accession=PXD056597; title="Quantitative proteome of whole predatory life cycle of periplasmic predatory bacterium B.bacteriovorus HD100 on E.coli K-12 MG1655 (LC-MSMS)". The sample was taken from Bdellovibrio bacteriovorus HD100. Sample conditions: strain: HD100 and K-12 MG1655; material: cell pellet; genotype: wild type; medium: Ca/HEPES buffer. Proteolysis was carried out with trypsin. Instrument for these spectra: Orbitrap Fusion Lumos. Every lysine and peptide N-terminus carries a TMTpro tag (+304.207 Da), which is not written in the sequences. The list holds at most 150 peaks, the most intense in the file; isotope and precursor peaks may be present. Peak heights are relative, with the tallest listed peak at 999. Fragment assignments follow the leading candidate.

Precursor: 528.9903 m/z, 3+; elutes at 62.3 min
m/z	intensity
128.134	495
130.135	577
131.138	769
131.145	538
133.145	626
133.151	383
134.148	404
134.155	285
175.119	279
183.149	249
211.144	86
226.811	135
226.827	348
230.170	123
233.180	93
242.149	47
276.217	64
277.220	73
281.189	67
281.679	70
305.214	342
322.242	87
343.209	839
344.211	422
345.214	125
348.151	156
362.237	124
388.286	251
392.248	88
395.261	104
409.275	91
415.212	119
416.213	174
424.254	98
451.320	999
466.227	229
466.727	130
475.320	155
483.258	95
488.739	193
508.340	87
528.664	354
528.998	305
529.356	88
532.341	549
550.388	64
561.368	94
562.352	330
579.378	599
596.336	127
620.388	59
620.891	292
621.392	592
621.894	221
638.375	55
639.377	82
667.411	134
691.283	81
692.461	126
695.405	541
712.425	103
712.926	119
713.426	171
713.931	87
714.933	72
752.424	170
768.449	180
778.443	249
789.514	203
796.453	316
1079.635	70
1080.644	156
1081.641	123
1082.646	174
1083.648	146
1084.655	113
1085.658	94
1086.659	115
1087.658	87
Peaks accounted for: 451.320 [y1] | 579.378 [y2] | 692.461 [y3] | 789.514 [y4] | 395.261 [y4++] | 362.237 [b1] | 475.320 [b2] | 532.341 [b3] | 695.405 [b4] | 796.453 [b5] | 561.368 [y2-H2O] | 562.352 [y2-NH3] | 281.679 [y2-NH3++] | 778.443 [b5-H2O] | 667.411 [a4] | 305.214 [cleaved tag] | 128.134 [reporter] | 130.135 [reporter] | 131.138 [reporter] | 131.145 [reporter] | 133.145 [reporter] | 133.151 [reporter] | 134.148 [reporter] | 134.155 [reporter]
Rank 1: GLGYTPIQK (99%)
PTMs: only the fixed ones | Chemical formula: C61[13C]14H123N13[15N]4O19 | Theoretical neutral mass: 1583.9532 Da | Precursor mass error: -2.6 ppm | Intensity explained: 50% | From protein: Fibronectin type-III domain-containing protein (Bd3028, Q6MIW7) | Protein positions: 1311-1319 | Taxon: Bdellovibrio bacteriovorus | Precursor neutral mass: 1583.949 Da